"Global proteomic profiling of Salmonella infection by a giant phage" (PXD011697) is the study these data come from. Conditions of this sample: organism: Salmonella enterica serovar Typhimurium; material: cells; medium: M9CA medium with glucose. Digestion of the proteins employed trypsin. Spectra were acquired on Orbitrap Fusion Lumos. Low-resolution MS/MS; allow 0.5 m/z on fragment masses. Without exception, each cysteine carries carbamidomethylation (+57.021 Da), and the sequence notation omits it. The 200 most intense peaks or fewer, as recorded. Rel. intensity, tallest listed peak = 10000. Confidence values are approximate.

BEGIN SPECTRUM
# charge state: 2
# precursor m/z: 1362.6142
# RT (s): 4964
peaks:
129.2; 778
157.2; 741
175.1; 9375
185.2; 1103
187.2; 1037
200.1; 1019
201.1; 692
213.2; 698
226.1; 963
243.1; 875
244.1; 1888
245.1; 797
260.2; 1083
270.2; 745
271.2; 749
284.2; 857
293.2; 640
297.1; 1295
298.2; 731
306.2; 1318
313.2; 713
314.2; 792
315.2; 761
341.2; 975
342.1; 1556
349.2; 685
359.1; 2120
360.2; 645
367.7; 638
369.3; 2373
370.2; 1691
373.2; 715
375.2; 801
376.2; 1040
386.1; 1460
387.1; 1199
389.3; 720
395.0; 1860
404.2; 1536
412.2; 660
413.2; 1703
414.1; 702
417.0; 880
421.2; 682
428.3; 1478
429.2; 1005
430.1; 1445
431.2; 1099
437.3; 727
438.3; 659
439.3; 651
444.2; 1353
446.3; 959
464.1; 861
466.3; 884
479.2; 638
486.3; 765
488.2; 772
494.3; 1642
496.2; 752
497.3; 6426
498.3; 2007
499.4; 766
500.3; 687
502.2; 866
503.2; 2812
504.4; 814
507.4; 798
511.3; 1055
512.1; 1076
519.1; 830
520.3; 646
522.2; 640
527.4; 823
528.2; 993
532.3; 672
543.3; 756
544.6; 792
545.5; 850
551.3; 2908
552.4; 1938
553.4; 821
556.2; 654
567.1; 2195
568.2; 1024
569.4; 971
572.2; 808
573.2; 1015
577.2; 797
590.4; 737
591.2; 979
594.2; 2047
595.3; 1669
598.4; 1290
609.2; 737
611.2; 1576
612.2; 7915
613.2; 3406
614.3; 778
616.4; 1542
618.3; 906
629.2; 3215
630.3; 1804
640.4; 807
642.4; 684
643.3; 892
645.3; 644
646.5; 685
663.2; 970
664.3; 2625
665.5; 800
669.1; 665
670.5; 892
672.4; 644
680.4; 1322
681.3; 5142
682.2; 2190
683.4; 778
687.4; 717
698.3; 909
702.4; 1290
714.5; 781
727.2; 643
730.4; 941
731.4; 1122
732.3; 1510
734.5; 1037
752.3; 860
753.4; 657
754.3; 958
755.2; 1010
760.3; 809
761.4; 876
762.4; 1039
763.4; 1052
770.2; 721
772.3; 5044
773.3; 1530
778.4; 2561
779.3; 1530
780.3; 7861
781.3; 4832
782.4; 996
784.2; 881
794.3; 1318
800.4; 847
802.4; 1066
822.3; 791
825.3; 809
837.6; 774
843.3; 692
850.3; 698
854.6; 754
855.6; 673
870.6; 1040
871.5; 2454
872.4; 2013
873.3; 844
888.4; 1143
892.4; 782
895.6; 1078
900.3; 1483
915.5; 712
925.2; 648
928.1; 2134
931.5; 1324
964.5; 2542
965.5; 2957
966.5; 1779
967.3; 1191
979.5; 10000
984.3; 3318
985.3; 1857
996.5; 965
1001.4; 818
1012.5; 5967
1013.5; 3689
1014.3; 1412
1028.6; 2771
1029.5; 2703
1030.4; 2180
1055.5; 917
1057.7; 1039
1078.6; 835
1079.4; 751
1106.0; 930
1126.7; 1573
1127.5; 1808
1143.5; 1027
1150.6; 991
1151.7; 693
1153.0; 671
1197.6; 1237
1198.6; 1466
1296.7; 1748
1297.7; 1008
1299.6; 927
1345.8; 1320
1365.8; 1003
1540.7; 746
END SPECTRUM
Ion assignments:
| m/z | ion |
|---|---|
| 175.1 | y1 +R |
| 306.2 | y2 +M |
| 567.1 | y5 +GGM[Oxidation] |
| 680.4 | y6 +L |
| 794.3 | y7 +N |
| 931.5 | y8 +H |
| 1028.6 | y9 +P |
| 714.5 | y13^2 |
| 369.3 | b4 |
| 497.3 | b5 +Q |
| 612.2 | b6 +D |
| 772.3 | b7 +C |
| 871.5 | b8 +V |
| 984.3 | b9 +L |
| 1055.5 | b10 +A |
| 157.2 | y1-18 |
| 479.2 | b5-18 |
| 594.2 | b6-18 |
| 754.3 | b7-18 |
| 755.2 | b7-17 |
| 1150.6 | b11-18 |
| 226.1 | a3 |
| 341.2 | a4 |
| 843.3 | a8 |
| 498.3 | b5 M+1 |
| 568.2 | y5 M+1 |
| 613.2 | b6 M+1 |
| 773.3 | b7 M+1 |
| 985.3 | b9 M+1 |
Best match: [Gln->pyro-Glu]-QAADQDCVLALEDVANPHNLGGM[Oxidation]MR, 80% or [Gln->pyro-Glu]-QAADQDCVLALEDVANPHNLGGMM[Oxidation]R, 20%
Positional isomers that this scan does not fully resolve.
Precursor neutral mass: 2723.214 Da